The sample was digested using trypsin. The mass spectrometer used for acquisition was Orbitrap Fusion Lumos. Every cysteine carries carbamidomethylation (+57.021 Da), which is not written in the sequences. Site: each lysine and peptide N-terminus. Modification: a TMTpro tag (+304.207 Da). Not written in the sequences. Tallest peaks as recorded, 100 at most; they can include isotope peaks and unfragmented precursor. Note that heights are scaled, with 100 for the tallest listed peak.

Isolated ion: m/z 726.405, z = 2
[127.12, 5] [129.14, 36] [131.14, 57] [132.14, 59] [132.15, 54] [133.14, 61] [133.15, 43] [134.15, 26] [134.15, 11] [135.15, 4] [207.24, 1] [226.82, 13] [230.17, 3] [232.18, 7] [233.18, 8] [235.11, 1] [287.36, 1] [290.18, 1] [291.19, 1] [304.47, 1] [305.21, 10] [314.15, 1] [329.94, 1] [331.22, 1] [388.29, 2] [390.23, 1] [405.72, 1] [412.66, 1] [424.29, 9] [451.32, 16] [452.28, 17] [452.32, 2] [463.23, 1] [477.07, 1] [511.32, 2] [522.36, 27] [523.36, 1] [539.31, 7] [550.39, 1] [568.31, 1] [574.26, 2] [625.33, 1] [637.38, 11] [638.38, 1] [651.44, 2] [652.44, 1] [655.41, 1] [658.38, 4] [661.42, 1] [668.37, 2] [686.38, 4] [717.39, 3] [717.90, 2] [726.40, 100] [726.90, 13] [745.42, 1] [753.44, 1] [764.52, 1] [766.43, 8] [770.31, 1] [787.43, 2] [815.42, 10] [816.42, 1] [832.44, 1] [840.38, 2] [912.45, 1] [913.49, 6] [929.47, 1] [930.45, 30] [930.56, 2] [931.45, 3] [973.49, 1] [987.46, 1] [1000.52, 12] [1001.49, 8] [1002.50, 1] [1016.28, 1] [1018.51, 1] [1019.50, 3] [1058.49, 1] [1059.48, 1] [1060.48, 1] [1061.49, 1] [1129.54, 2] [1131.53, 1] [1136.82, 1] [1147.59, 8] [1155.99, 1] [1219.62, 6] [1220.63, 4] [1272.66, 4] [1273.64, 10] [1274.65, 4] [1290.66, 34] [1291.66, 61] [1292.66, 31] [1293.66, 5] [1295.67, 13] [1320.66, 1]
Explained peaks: y1 (451.32) | y2 (522.36) | y3 (637.38) | y4 (766.43) | y5 (913.49) | y6 (1000.52) | b1 (452.28) | b2 (539.31) | b3 (686.38) | b4 (815.42) | b5 (930.45) | b6 (1001.49) | b3-H2O (668.37) | a1 (424.29) | a2 (511.32) | a3 (658.38) | a4 (787.43) | a6 (973.49) | p-H2O²⁺ (717.39) | p²⁺ (726.40) | internal SF (235.11) | cleaved tag (305.21) | reporter ion (127.12) | reporter ion (129.14) | reporter ion (131.14) | reporter ion (132.14) | reporter ion (132.15) | reporter ion (133.14) | reporter ion (133.15) | reporter ion (134.15) | reporter ion (134.15) | reporter ion (135.15) | y1 M+1 (452.32) | y2 M+1 (523.36) | y3 M+1 (638.38) | p-H2O²⁺ M+1 (717.90) | p²⁺ M+1 (726.90) | b4 M+1 (816.42) | b5 M+1 (931.45) | b6 M+1 (1002.50)
Match: FSFEDAK, probability 0.99
Modifications: only the fixed ones
Chemical formula: C55[13C]14H104N10[15N]4O19